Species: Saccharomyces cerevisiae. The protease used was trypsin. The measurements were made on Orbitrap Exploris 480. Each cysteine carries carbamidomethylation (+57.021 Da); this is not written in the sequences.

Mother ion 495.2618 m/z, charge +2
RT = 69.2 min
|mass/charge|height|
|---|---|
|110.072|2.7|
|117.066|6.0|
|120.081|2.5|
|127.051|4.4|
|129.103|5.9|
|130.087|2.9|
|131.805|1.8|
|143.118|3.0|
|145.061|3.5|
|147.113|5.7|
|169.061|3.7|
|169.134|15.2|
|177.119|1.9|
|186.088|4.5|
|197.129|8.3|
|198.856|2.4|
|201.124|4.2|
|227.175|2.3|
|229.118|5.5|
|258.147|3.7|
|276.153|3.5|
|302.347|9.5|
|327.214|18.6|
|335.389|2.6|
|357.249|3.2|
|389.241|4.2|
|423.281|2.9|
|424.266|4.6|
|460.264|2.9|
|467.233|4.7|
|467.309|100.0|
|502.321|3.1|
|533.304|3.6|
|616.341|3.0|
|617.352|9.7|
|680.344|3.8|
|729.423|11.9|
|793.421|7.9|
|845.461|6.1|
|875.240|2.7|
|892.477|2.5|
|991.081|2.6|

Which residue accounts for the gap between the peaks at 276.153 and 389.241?
The difference is 113.088, which corresponds to leucine or isoleucine (L/I), residue mass 113.084.

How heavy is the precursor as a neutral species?
First m/z − 1.00728, then × 2: 988.509 Da.

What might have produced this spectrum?
GSDLDLLEK 99%

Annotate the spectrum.
617.352 is y5; 845.461 is y7; 117.066 is a2; 129.103 is y1-H2O; 147.113 is y1; 127.051 is b2-H2O; 389.241 is y3; 258.147 is y2-H2O; 276.153 is y2; 145.061 is b2; 502.321 is y4; 130.087 is y1-NH3

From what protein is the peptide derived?
Phosphatidate cytidylyltransferase, mitochondrial (TAM41, P53230), residues 63 to 71.

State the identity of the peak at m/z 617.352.
Ion: y5. m/z: 617.352. Corresponds to the last 5 residues (DLLEK), charge 1+.